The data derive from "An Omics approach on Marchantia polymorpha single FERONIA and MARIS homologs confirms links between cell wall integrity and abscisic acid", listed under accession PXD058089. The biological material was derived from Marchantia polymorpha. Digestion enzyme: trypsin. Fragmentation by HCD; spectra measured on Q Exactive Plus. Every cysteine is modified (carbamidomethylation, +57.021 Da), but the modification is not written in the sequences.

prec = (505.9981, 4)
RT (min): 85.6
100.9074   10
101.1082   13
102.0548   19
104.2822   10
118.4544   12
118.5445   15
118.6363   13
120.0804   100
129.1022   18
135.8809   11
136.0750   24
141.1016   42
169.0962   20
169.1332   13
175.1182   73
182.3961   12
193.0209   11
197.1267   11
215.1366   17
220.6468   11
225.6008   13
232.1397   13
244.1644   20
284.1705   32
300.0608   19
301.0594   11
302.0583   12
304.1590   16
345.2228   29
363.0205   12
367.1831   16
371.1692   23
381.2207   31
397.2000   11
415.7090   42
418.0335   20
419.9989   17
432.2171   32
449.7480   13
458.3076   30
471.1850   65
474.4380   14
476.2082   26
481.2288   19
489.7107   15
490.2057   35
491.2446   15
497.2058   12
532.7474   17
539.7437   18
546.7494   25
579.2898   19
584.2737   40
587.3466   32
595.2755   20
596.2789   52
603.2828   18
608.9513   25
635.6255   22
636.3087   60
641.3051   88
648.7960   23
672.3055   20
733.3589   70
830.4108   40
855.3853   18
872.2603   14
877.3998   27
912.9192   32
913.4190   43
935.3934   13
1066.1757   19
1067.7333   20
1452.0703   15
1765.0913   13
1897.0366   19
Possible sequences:
1. VPANETLESVLPPGFQER with a potassium ion in place of a proton (+37.956 Da); the site is not settled | 90%
From protein: Glycosyltransferase (AXG93_2415s1120, A0A176VVU5) | Organism: Marchantia polymorpha | Measured neutral mass: 2019.963 Da
Peak assignments: immonium E 102.0548 | immonium F 120.0804 | a2 169.1332 | y1 175.1182 | b2 197.1267 | y2 304.1590 | y6^2 367.1831 | y7^2 415.7090 | y3 432.2171 | y17^4 481.2288 | y4 579.2898 | b6-NH3 595.2755 | y5 636.3087 | y11^2 648.7960 | y6 733.3589 | y7 830.4108 | y15^2 877.3998 | y16^2 912.9192 | y16^2 M+1 913.4190